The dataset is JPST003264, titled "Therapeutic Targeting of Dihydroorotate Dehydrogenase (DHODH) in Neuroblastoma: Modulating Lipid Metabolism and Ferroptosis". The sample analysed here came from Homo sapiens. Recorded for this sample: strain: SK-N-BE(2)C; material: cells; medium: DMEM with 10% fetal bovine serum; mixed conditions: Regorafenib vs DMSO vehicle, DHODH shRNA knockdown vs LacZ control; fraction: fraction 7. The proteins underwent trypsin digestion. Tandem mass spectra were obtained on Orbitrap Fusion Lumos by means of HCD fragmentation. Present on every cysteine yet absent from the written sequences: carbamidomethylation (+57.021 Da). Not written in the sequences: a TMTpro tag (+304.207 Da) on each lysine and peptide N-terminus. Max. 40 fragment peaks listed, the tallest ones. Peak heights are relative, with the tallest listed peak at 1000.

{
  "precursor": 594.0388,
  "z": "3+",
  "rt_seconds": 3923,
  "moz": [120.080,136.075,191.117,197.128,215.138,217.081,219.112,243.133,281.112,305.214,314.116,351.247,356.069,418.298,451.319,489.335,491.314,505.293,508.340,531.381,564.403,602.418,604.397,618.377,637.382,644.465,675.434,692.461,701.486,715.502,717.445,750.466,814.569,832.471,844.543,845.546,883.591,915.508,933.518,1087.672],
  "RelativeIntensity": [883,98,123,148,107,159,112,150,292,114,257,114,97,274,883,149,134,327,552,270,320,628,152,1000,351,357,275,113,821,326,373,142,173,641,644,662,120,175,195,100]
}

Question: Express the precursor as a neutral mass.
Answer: 1779.095 Da [(m/z − 1.00728) × 3].

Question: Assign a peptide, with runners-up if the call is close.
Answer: LALVISELEGK
Estimated confidence: firm, 99%

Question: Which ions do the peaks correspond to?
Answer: {"305.214": "whole tag", "418.298": "b1", "451.319": "y1", "489.335": "b2", "491.314": "y2-NH3", "508.340": "y2", "602.418": "b3", "637.382": "y3", "701.486": "b4", "750.466": "y4", "814.569": "b5", "883.591": "b6-H2O"}
Probable second peptide in the scan: ILLAELEQLK [z=3] - b2 531.381, y2 564.403, b3 644.465, y3 692.461, b4 715.502, b5 844.543